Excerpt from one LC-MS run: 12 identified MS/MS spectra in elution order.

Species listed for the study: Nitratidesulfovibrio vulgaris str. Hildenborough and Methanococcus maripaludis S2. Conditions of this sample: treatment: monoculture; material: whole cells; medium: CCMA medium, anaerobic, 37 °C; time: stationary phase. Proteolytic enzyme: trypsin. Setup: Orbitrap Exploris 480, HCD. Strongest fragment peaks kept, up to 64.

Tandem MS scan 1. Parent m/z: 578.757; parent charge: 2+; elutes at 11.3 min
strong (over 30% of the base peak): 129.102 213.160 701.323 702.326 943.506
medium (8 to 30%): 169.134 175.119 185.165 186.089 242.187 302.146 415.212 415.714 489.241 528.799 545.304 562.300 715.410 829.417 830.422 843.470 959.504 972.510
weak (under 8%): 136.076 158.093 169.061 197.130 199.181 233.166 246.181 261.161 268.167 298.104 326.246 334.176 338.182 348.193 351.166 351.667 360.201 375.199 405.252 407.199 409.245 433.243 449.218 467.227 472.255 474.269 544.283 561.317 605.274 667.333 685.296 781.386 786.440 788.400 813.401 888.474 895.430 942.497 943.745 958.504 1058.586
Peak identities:
m/z 175.119: y1 +R
m/z 338.182: y2 +Y
m/z 467.227: y3 +E
m/z 667.333: y5 +SI
m/z 334.176: y5 2+
m/z 781.386: y6 +N
m/z 895.430: y7 +N
m/z 158.093: y1-NH3
m/z 449.218: y3-H2O
m/z 562.300: y4-H2O
m/z 136.076: imm. Y
Peptide: M[+15.9949]NNNSIEYR
Assignment confidence: highly likely, 90%
Alternative assignments: none
Another precursor seems to contribute: VLIKPDENAR/2 at m/z 577.83, with b2 213.160, b3 326.246, y3 360.201, y4 489.241, y6 701.323, y7 829.417, y8 942.497

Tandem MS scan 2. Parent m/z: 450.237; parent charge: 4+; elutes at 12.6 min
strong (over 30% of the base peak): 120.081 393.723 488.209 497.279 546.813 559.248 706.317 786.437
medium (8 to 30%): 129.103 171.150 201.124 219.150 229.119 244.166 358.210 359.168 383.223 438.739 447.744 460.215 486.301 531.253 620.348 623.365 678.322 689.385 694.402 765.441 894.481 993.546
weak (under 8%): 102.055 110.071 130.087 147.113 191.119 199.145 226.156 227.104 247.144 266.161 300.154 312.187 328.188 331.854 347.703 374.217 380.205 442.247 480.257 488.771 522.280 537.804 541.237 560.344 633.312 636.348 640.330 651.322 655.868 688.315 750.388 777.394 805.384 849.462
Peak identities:
m/z 147.113: y1 +K
m/z 244.166: y2 +P
m/z 358.210: y3 +N
m/z 486.301: y4 +K
m/z 623.365: y5 +H
m/z 312.187: y5 2+
m/z 694.402: y6 +A
m/z 347.703: y6 2+
m/z 765.441: y7 +A
m/z 383.223: y7 2+
m/z 894.481: y8 +E
m/z 447.744: y8 2+
m/z 993.546: y9 +V
m/z 497.279: y9 2+
m/z 331.854: y9 3+
m/z 546.813: y10 2+ +V
m/z 620.348: y11 2+ +F
m/z 655.868: y12 2+ +A
m/z 359.168: b3 +RSD
m/z 488.209: b4 +E
m/z 559.248: b5 +A
m/z 706.317: b6 +F
m/z 805.384: b7 +V
m/z 129.103: y1-H2O
m/z 130.087: y1-NH3
m/z 226.156: y2-H2O
m/z 438.739: y8-H2O 2+
m/z 537.804: y10-H2O 2+
m/z 541.237: b5-H2O
m/z 460.215: a4
m/z 531.253: a5
m/z 678.322: a6
m/z 777.394: a7
m/z 171.150: internal-VV-CO
m/z 199.145: internal-VV
m/z 201.124: internal-VE-CO
m/z 219.150: internal-FV-CO
m/z 229.119: internal-VE
m/z 247.144: internal-FV
m/z 266.161: internal-HK
m/z 300.154: internal-VEA
m/z 328.188: internal-VVE
m/z 380.205: internal-HKN
m/z 102.055: imm. E
m/z 110.071: imm. H
m/z 120.081: imm. F
Peptide: RSDEAFVVEAAHKNPK
Assignment confidence: almost certain, 99%
Alternative assignments: none

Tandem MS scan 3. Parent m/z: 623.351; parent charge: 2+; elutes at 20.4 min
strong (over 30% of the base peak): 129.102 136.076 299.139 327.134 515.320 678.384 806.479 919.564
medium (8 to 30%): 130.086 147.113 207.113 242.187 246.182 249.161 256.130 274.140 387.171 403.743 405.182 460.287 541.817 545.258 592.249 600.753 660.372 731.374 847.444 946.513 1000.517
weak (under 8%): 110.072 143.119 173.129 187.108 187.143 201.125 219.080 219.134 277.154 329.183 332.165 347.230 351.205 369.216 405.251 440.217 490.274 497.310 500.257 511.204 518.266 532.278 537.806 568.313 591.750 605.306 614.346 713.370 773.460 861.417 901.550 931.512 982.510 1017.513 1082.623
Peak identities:
m/z 147.113: y1 +K
m/z 246.182: y2 +V
m/z 347.230: y3 +T
m/z 515.320: y5 +PA
m/z 678.384: y6 +Y
m/z 806.479: y7 +K
m/z 403.743: y7 2+
m/z 919.564: y8 +L
m/z 460.287: y8 2+
m/z 1082.623: y9 +Y
m/z 541.817: y9 2+
m/z 327.134: b2 +YY
m/z 440.217: b3 +L
m/z 568.313: b4 +K
m/z 731.374: b5 +Y
m/z 1000.517: b8 +PAT
m/z 129.102: y1-H2O
m/z 130.086: y1-NH3
m/z 497.310: y5-H2O
m/z 249.161: y5-H2O 2+
m/z 660.372: y6-H2O
m/z 901.550: y8-H2O
m/z 713.370: b5-H2O
m/z 982.510: b8-H2O
m/z 299.139: a2
m/z 614.346: prec-H2O 2+
m/z 173.129: internal-TV-CO
m/z 201.125: internal-TV
m/z 242.187: internal-LK
m/z 277.154: internal-YL
m/z 369.216: internal-PATV
m/z 405.251: internal-YLK
m/z 136.076: imm. Y
Peptide: YYLKYPATVK
Assignment confidence: almost certain, 99%
Alternative assignments: none

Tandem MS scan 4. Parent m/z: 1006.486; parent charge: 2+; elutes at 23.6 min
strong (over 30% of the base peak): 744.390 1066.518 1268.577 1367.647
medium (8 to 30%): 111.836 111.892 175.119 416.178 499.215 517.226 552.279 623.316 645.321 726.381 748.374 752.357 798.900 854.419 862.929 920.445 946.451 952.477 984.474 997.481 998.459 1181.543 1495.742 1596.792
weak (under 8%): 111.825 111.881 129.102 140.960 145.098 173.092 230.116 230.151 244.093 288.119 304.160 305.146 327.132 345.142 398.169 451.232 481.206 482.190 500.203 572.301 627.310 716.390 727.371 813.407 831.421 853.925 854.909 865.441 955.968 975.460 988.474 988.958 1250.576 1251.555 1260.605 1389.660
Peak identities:
m/z 175.119: y1 +R
m/z 304.160: y2 +E
m/z 451.232: y3 +F
m/z 552.279: y4 +T
m/z 623.316: y5 +A
m/z 752.357: y6 +E
m/z 865.441: y7 +L
m/z 952.477: y8 +S
m/z 1066.518: y9 +N
m/z 1181.543: y10 +D
m/z 1268.577: y11 +S
m/z 1367.647: y12 +V
m/z 1495.742: y13 +K
m/z 748.374: y13 2+
m/z 1596.792: y14 +T
m/z 798.900: y14 2+
m/z 862.929: y15 2+ +Q
m/z 920.445: y16 2+ +D
m/z 955.968: y17 2+ +A
m/z 173.092: b2 +TA
m/z 288.119: b3 +D
m/z 416.178: b4 +Q
m/z 517.226: b5 +T
m/z 645.321: b6 +K
m/z 744.390: b7 +V
m/z 831.421: b8 +S
m/z 946.451: b9 +D
m/z 1260.605: b12 +NSL
m/z 1389.660: b13 +E
m/z 854.909: b16 2+ +ATF
m/z 1250.576: y11-H2O
m/z 1251.555: y11-NH3
m/z 853.925: y15-H2O 2+
m/z 854.419: y15-NH3 2+
m/z 398.169: b4-H2O
m/z 499.215: b5-H2O
m/z 500.203: b5-NH3
m/z 627.310: b6-H2O
m/z 726.381: b7-H2O
m/z 813.407: b8-H2O
m/z 145.098: a2
m/z 716.390: a7
m/z 997.481: prec-H2O 2+
m/z 230.116: internal-QT
m/z 230.151: internal-TK
m/z 244.093: internal-DQ
m/z 327.132: internal-DQT-H2O
m/z 345.142: internal-DQT
Peptide: TADQTKVSDNSLEATFER
Assignment confidence: almost certain, 99%
Alternative assignments: none

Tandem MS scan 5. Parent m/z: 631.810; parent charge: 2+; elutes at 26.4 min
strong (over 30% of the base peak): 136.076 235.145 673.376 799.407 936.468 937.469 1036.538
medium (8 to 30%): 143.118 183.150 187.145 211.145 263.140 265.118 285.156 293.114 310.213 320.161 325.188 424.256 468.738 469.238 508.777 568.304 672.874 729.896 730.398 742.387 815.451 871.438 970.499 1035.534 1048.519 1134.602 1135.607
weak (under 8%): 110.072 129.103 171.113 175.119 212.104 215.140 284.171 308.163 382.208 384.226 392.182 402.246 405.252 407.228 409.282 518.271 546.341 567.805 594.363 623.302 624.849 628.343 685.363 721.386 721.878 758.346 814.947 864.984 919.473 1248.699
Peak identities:
m/z 284.171: y2 +HK
m/z 758.346: y6
m/z 871.438: y7 +L
m/z 970.499: y8 +V
m/z 293.114: b2 +YE
m/z 392.182: b3 +V
m/z 129.103: y1-H2O
m/z 265.118: a2
m/z 623.302: prec-NH3 2+
m/z 110.072: imm. H
m/z 136.076: imm. Y
Peptide: YEVLDVMEHK
Assignment confidence: highly likely, 90%
Alternative assignments: none
Another precursor seems to contribute: YVGINPIVVHGGGPEINR/3 at m/z 631.02, with y1 175.119, b2 263.140, b3 320.161, y3 402.246, y5 628.343, y6 685.363, y7 742.387, y8 799.407, y9 936.468, y10 1035.534, y11 1134.602

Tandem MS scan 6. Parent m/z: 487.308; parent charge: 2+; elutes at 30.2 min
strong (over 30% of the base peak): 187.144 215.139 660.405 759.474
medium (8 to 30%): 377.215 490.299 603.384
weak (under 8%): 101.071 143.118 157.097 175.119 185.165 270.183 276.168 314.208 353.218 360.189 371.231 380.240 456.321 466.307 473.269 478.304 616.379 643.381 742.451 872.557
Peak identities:
m/z 175.119: y1 +R
m/z 276.168: y2 +T
m/z 377.215: y3 +T
m/z 490.299: y4 +L
m/z 603.384: y5 +I
m/z 660.405: y6 +G
m/z 759.474: y7 +V
m/z 380.240: y7 2+
m/z 872.557: y8 +L
m/z 215.139: b2 +TL
m/z 314.208: b3 +V
m/z 371.231: b4 +G
m/z 360.189: y3-NH3
m/z 473.269: y4-NH3
m/z 643.381: y6-NH3
m/z 742.451: y7-NH3
m/z 353.218: b4-H2O
m/z 466.307: b5-H2O
m/z 187.144: a2
m/z 478.304: prec-H2O 2+
m/z 157.097: internal-VG
m/z 270.183: internal-LVG
Peptide: TLVGILTTR
Assignment confidence: almost certain, 99%
Alternative assignments: none

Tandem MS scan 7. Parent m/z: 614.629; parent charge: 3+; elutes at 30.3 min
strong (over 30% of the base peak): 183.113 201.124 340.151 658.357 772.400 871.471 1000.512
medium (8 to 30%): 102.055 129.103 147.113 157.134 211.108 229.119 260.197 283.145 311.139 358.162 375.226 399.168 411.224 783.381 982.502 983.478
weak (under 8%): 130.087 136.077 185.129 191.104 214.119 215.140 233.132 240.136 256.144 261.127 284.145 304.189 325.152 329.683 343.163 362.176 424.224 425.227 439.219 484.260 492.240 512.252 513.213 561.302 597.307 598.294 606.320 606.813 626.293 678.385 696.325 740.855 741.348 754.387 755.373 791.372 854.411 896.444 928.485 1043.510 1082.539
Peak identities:
m/z 147.113: y1 +K
m/z 896.444: y7
m/z 983.478: y8 +S
m/z 492.240: y8 2+
m/z 1082.539: y9 +V
m/z 740.855: y12 2+ +PWD
m/z 791.372: y13 2+ +T
m/z 261.127: b2 +M[+15.9949]I
m/z 362.176: b3 +T
m/z 129.103: y1-H2O
m/z 130.087: y1-NH3
m/z 233.132: a2
m/z 136.077: imm. Y
Peptide: M[+15.9949]ITPWDVSDDLDYKK
Assignment confidence: highly likely, 90%
Alternative assignments: none

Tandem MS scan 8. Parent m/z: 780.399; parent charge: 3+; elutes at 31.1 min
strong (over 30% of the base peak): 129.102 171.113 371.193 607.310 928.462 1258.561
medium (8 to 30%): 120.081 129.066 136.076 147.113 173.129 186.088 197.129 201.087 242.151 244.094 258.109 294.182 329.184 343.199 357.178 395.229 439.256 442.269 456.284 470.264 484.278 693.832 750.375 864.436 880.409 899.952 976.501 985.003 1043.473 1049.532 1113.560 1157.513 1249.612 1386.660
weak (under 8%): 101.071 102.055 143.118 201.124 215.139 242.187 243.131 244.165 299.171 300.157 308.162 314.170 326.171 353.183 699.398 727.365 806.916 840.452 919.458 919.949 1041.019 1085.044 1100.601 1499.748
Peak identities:
m/z 147.113: y1 +K
m/z 294.182: y2 +F
m/z 395.229: y3 +T
m/z 607.310: y5 +PD
m/z 880.409: y8 +TGD
m/z 1043.473: y9 +Y
m/z 1157.513: y10 +N
m/z 1258.561: y11 +T
m/z 1386.660: y12 +K
m/z 693.832: y12 2+
m/z 1499.748: y13 +I
m/z 750.375: y13 2+
m/z 806.916: y14 2+ +I
m/z 864.436: y15 2+ +D
m/z 899.952: y16 2+ +A
m/z 928.462: y17 2+ +G
m/z 985.003: y18 2+ +L
m/z 1049.532: y19 2+ +E
m/z 1085.044: y20 2+ +A
m/z 1113.560: y21 2+ +G
m/z 171.113: b2 +LG
m/z 242.151: b3 +A
m/z 371.193: b4 +E
m/z 484.278: b5 +L
m/z 727.365: b8 +GAD
m/z 840.452: b9 +I
m/z 129.102: y1-H2O
m/z 919.458: y17-H2O 2+
m/z 919.949: y17-NH3 2+
m/z 1041.019: y19-NH3 2+
m/z 353.183: b4-H2O
m/z 143.118: a2
m/z 343.199: a4
m/z 456.284: a5
m/z 101.071: internal-GA-CO
m/z 129.066: internal-GA
m/z 201.087: internal-AE
m/z 242.187: internal-IK
m/z 244.094: internal-GAD
m/z 258.109: internal-GAE
m/z 300.157: internal-ELG
m/z 314.170: internal-AEL
m/z 357.178: internal-LGAD
m/z 102.055: imm. E
m/z 120.081: imm. F
m/z 136.076: imm. Y
Peptide: LGAELGADIIKTNYTGDPDTFK
Assignment confidence: almost certain, 99%
Alternative assignments: none

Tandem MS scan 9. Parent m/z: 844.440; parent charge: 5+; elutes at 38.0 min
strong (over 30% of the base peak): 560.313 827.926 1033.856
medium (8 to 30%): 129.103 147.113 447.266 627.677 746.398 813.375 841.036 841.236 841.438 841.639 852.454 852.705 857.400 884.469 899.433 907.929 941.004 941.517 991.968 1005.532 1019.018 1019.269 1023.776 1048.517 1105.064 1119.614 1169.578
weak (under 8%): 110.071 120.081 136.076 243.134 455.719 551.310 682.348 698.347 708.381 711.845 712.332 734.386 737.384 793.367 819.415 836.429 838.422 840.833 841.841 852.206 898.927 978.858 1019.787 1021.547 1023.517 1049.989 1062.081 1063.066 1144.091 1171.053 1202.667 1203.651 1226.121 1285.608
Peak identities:
m/z 147.113: y1 +K
m/z 447.266: y7 2+
m/z 1119.614: y9 +PE
m/z 560.313: y9 2+
m/z 682.348: y11 2+ +ED
m/z 746.398: y12 2+ +K
m/z 827.926: y13 2+ +Y
m/z 884.469: y14 2+ +L
m/z 941.004: y15 2+ +I
m/z 627.677: y15 3+
m/z 1005.532: y16 2+ +E
m/z 1062.081: y17 2+ +L
m/z 708.381: y17 3+
m/z 1202.667: y20 2+ +PAI
m/z 1021.547: y25 3+
m/z 698.347: b6
m/z 813.375: b7 +D
m/z 455.719: b8 2+ +P
m/z 1285.608: b11 +FVE
m/z 711.845: b12 2+ +H
m/z 793.367: b13 2+ +Y
m/z 857.400: b14 2+ +Q
m/z 907.929: b15 2+ +T
m/z 991.968: b17 2+ +PA
m/z 1048.517: b18 2+ +I
m/z 1105.064: b19 2+ +L
m/z 1169.578: b20 2+ +E
m/z 1226.121: b21 2+ +I
m/z 1033.856: b26 3+
m/z 129.103: y1-H2O
m/z 551.310: y9-H2O 2+
m/z 737.384: y12-H2O 2+
m/z 819.415: y13-NH3 2+
m/z 898.927: b15-H2O 2+
m/z 840.833: prec-H2O 5+
m/z 841.036: prec-NH3 5+
m/z 243.134: internal-LE
m/z 110.071: imm. H
m/z 120.081: imm. F
m/z 136.076: imm. Y
m/z 841.236: prec-NH3 5+ isotope
m/z 841.438: prec-NH3 5+ 2nd isotope
m/z 841.639: prec-NH3 5+ 3rd isotope
m/z 899.433: b15-H2O 2+ isotope
Peptide: TVRPEDDPFVEHYQTPAILEILYKEDPEFRKSVEK
Assignment confidence: almost certain, 99%
Alternative assignments: none

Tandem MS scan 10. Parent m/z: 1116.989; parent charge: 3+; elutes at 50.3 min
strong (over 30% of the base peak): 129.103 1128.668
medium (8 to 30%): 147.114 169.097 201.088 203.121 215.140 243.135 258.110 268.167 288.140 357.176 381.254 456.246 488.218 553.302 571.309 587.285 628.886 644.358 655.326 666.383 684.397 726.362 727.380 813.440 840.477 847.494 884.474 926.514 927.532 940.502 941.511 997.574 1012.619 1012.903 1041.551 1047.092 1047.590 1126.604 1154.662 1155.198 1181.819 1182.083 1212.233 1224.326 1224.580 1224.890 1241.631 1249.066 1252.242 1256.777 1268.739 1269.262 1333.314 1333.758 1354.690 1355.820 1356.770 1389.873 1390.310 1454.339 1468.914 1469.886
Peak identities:
m/z 147.114: y1 +K
m/z 847.494: y7
m/z 1128.668: y10 +PAL
m/z 1256.777: y11 +K
m/z 628.886: y11 2+
m/z 1355.820: y12 +V
m/z 1468.914: y13 +L
m/z 1212.233: y22 2+
m/z 1268.739: y23 2+ +L
m/z 1454.339: y26 2+ +EIE
m/z 201.088: b2 +EA
m/z 571.309: b5 +IKE
m/z 684.397: b6 +I
m/z 813.440: b7 +E
m/z 926.514: b8 +L
m/z 1041.551: b9 +D
m/z 884.474: b16 2+
m/z 1047.092: b19 2+ +ILV
m/z 129.103: y1-H2O
m/z 553.302: b5-H2O
m/z 666.383: b6-H2O
m/z 258.110: internal-EGA
m/z 357.176: internal-GADL
m/z 1047.590: b19 2+ isotope
Peptide: EAIKEIELDIKEGADLILVKPALPYLDIVK
Assignment confidence: highly likely, 90%
Alternative assignments: none

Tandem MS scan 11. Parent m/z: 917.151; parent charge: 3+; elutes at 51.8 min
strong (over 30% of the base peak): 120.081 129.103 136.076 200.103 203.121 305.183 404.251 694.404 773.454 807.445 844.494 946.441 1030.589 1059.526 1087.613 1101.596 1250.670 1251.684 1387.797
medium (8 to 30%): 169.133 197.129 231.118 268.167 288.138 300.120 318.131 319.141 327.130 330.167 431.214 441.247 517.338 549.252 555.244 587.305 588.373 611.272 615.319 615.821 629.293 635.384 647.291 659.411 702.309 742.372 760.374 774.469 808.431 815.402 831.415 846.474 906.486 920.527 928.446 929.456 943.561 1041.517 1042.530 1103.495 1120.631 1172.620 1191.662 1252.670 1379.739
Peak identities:
m/z 305.183: y3 +GTK
m/z 404.251: y4 +V
m/z 517.338: y5 +I
m/z 588.373: y6 +A
m/z 659.411: y7 +A
m/z 773.454: y8 +N
m/z 844.494: y9 +A
m/z 943.561: y10 +V
m/z 1030.589: y11 +S
m/z 1087.613: y12 +G
m/z 1250.670: y13 +Y
m/z 318.131: b3 +TSE
m/z 431.214: b4 +L
m/z 647.291: b6 +SE
m/z 760.374: b7 +I
m/z 831.415: b8 +A
m/z 946.441: b9 +D
m/z 1059.526: b10 +I
m/z 129.103: y1-H2O
m/z 300.120: b3-H2O
m/z 1041.517: b10-H2O
m/z 200.103: internal-AQ
m/z 330.167: internal-SEL
m/z 136.076: imm. Y
m/z 1251.684: y13 isotope
Peptide: TSELSEIADILGAAQYGSVANAAIVGTK
Assignment confidence: almost certain, 99%
Alternative assignments: none
Another precursor seems to contribute: MVGFNPDNIDFIPVASLLGDNVFKK/3 at m/z 917.48, with b2 231.118, b3 288.138, b5 549.252, y8 920.527, y13 1387.797

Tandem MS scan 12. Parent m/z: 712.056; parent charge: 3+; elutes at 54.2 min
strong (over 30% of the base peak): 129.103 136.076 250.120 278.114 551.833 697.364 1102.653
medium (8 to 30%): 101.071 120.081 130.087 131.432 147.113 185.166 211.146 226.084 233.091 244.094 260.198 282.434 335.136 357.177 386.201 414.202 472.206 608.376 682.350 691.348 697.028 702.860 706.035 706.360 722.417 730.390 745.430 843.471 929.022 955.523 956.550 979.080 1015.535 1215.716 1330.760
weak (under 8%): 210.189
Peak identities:
m/z 147.113: y1 +K
m/z 260.198: y2 +I
m/z 1102.653: y9
m/z 551.833: y9 2+
m/z 608.376: y10 2+ +I
m/z 1330.760: y11 +D
m/z 722.417: y12 2+ +L
m/z 929.022: y16 2+
m/z 278.114: b2 +NY
m/z 335.136: b3 +G
m/z 129.103: y1-H2O
m/z 130.087: y1-NH3
m/z 250.120: a2
m/z 211.146: internal-IP
m/z 226.084: internal-NE-H2O
m/z 244.094: internal-NE
m/z 357.177: internal-INE
m/z 414.202: internal-GINE
m/z 472.206: internal-NELD
m/z 120.081: imm. F
m/z 136.076: imm. Y
Peptide: NYGINELDIPDFLKEIIK
Assignment confidence: highly likely, 90%
Alternative assignments: none